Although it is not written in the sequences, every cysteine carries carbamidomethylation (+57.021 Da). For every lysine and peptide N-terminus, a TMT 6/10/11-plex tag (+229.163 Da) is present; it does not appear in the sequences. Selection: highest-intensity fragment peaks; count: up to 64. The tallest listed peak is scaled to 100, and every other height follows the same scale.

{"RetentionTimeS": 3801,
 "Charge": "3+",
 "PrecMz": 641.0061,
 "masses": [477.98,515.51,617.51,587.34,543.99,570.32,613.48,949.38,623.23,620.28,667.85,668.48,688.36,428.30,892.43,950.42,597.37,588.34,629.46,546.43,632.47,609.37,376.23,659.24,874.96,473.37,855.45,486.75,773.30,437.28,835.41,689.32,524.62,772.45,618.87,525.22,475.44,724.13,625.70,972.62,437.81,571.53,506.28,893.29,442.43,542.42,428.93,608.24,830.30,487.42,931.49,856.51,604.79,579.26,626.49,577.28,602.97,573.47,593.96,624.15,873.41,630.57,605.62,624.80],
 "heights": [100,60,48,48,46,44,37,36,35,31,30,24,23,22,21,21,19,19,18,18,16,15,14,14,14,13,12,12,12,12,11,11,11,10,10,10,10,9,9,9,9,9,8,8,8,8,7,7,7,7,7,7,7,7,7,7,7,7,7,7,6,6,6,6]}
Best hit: DVTNLTVGGFTPMSPR, 0.99
Modified residues: only the fixed ones; Chemical formula: C81[13C]4H138N21[15N]O26S; Theoretical neutral mass: 1919.9978 Da; Bonds covered: 7 of 15; From protein: Transcription elongation factor SPT5 (Supt5h, O55201); Organism: Mus musculus; Observed mass: 1919.996 Da; Order taken from the database: D1-L5, P12-R16
Peak annotations: {"475.44": "y9++", "506.28": "b8-H2O++", "515.51": "b8++", "525.22": "y10++", "543.99": "b9++", "587.34": "y5", "588.34": "y5 iso1", "617.51": "b10++", "667.85": "b11++", "688.36": "y6", "689.32": "y6 iso1", "772.45": "b5", "835.41": "y7", "855.45": "b6-H2O", "873.41": "b6", "892.43": "y8", "893.29": "y8 iso1", "949.38": "y9", "950.42": "y9 iso1", "972.62": "b7"}

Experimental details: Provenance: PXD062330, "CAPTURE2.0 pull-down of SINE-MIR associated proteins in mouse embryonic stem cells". The sample originates from Mus musculus. Conditions of this sample: strain: embryonic stem cells; material: cells; extract: CAPTURE2.0 biotin pull-down (biotinylated dCas9 with MIR-targeting sgRNAs). Protease: trypsin. Instrument: Orbitrap Eclipse; fragmentation: CID. Low-resolution MS/MS; allow 0.5 m/z on fragment masses.